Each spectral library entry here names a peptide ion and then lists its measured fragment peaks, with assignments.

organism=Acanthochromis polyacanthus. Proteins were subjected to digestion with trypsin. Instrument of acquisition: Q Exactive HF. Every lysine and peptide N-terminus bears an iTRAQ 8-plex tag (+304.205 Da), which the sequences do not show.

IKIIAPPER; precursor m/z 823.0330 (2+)
201.183  1000
1340.857  778
498.267  701 y4
219.194  647
175.119  611 y1
418.295  480 b1
143.100  397
205.190  366
305.210  357 whole tag
145.110  354
147.108  328
569.303  295 y5
161.111  287
1147.801  255 b5
1227.773  253 y8
139.086  247
149.116  239
481.241  239 y4-NH3
141.103  235
223.201  233
713.942  218
795.473  210 y7
682.390  189 y6
203.184  175
322.236  174
850.595  174 b2
451.315  150
1076.763  148 b4
110.072  147
963.679  139 b3
165.117  136
163.098  128
368.224  124
157.097  121
1500.955  120
438.236  120
221.194  105
1426.880  100
1342.881  99
160.088  99
646.409  97
711.933  88
159.104  88
1504.986  86
162.095  86
390.299  86 a1
805.462  77
401.216  76 y3
166.102  75
614.388  74 y8++
319.189  73
141.093  72
323.217  68
163.111  67
843.604  65
434.252  62
1496.969  62
579.379  62
341.183  59
158.105  56
384.188  55 y3-NH3
1009.593  55
480.256  54 y4-H2O
632.408  54
Estimated confidence: firm, 99%

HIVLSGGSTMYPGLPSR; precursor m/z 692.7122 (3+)
626.361  1000 y6
442.269  725 b1
136.076  549 immonium Y
201.183  340
555.353  299 b2
789.423  292 y7
359.203  288 y3
219.194  279
110.072  270 immonium H
175.119  260 y1
654.421  222 b3
342.176  203 y3-NH3
305.210  198 whole tag
143.100  189
451.315  184
104.053  177 immonium M
278.179  176 b2++
529.308  176 y5
147.108  166
161.110  147
920.465  142 y8
155.081  131 internal PG
767.499  130 b4
205.190  120
141.103  115
145.110  113
139.086  110
1309.615  109 y13
157.097  99
414.276  98 a1
223.200  94
149.116  94
221.638  92 b1++
163.097  92
609.334  89 y6-NH3
166.101  86
327.714  85 b3++
418.292  85
968.580  78 b7
162.095  73
268.166  72 internal PGL
404.277  68
604.391  65
1422.693  62 y14
1139.644  60 b9-H2O isotope
165.117  60
1222.591  59 y12
171.076  58
221.194  58
472.285  57 y4
102.055  57
141.093  56
313.685  56 y6++
1138.644  56 b9-H2O
1021.517  54 y9
187.090  54
160.088  53
527.358  53 a2
194.129  53
1165.568  52 y11
159.104  52
101.071  51
768.492  49
323.219  48
Estimated confidence: firm, 99%

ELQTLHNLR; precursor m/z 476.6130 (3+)
110.072  1000 immonium H
201.183  715
434.252  511 b1
219.194  458
175.119  391 y1
451.316  347
153.109  330
205.190  290
143.100  274
305.209  258
539.303  244 y4
145.110  243
160.088  228
136.076  224
147.108  220
161.110  217
163.098  202
139.087  200
223.201  187
101.071  183 immonium Q
547.339  162 b2
323.219  158
149.116  151
141.104  135
165.117  135
402.247  130 y3
203.184  129
753.437  127 y6
166.101  124
157.097  119
162.094  116
308.171  113
369.257  108
159.104  105
418.294  102
420.236  100
221.194  98
141.091  93
652.389  89 y5
202.107  89
277.129  83
104.053  83
675.396  76 b3
648.388  76
102.092  76
270.155  74 y4++
158.094  72 y1-NH3
522.354  71
163.111  68
102.055  67 immonium E
251.150  65
123.117  63
252.109  58
288.203  57 y2
112.087  57 immonium R-NH3
158.079  56
374.233  55
440.279  55
130.068  52
223.156  50
758.429  47 b4-H2O
442.272  47
159.092  47
362.231  46
Estimated confidence: firm, 99%

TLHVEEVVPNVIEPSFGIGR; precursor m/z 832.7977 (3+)
733.399  1000 y7
212.103  939 internal PN
1285.690  819 y12
311.171  599 internal VPN
507.281  502 b6++
201.183  498
975.526  459 y9
862.442  385 y8
1112.624  351 b7
219.194  350
110.072  349 immonium H
656.402  330 b3
1013.555  316 b6
519.345  296 b2
1211.703  279 b8
1287.677  262
451.317  243
442.760  215 b5++
175.119  214 y1
143.100  197
1212.690  186
755.474  186 b4
556.815  182 b7++
145.110  181
328.704  178 b3++
161.110  177
1074.592  165 y10
147.108  154
305.210  145 whole tag
162.094  128
205.191  124
160.088  124
358.161  122 internal VEE
139.086  121
259.093  117 internal EE
166.101  114
149.117  114
1188.631  105 y11
184.108  100 internal PN-CO
141.102  99
223.200  94
136.076  91
628.403  91 a3
636.346  91 y6
1149.596  90
884.504  90 b5
283.177  86
522.354  85
229.118  84 internal VE
418.296  84
424.256  82 internal PNVI
406.258  80 b1
553.300  79 internal PNVIE
165.118  78
203.183  76
378.238  76 b4++
716.375  75 y7-NH3
221.194  70
169.097  69
157.097  68
323.222  67
804.443  66
402.247  65 y4
183.149  65
Estimated confidence: firm, 99%